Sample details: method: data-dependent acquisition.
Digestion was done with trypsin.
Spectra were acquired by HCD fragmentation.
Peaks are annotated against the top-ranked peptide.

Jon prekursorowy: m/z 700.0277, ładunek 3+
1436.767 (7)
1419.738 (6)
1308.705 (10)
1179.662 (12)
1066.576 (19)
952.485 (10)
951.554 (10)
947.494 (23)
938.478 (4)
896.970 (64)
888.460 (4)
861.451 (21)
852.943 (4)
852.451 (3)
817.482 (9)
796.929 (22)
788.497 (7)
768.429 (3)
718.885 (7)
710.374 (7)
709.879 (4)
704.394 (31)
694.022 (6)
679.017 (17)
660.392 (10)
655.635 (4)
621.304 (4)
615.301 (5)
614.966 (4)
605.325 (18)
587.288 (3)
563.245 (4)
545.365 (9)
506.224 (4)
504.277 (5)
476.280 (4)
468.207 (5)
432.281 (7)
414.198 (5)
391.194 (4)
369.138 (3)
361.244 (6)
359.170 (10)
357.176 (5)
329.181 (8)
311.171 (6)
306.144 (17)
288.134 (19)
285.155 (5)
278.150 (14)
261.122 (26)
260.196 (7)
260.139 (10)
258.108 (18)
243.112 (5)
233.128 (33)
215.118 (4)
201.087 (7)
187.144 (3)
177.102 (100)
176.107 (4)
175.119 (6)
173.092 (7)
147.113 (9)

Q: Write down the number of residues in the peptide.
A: Residue count: 18.

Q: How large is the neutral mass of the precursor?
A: 2097.061 Da; that is (m/z − 1.00728) times 3.

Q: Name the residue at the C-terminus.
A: Lysine, i.e. K.

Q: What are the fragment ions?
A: 147.113 (y1 +K), 260.196 (y2 +L), 361.244 (y3 +T), 432.281 (y4 +A), 545.365 (y5 +I), 660.392 (y6 +D), 951.554 (y8 +YK), 476.280 (y8^2+), 1066.576 (y9 +D), 1179.662 (y10 +I), 1308.705 (y11 +E), 1436.767 (y12 +Q), 718.885 (y12^2+), 796.929 (y14^2+ +GV), 861.451 (y15^2+ +E), 896.970 (y16^2+ +A), 947.494 (y17^2+ +T), 306.144 (b2 +(+57.02)-FT), 506.224 (b4 +AE), 563.245 (b5 +G), 1419.738 (y12-17), 709.879 (y12-18^2+), 710.374 (y12-17^2+), 852.451 (y15-18^2+), 852.943 (y15-17^2+), 888.460 (y16-17^2+), 288.134 (b2-18), 359.170 (b3-18), 177.102 (a1), 278.150 (a2), 694.022 (precursor-18^3+), 173.092 (internal TA), 201.087 (internal AE), 258.108 (internal QE), 285.155 (internal GVQ), 357.176 (internal VQE), 414.198 (internal EGVQ)

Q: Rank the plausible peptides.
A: (+57.02)-FTAEGVQEIDYKDIATLK
Estimated confidence: probable
Lower-ranked matches: none

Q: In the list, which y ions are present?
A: y1, y2, y3, y4, y5, y6, y8, y9, y10, y11, y12, y14, y15, y16 and y17.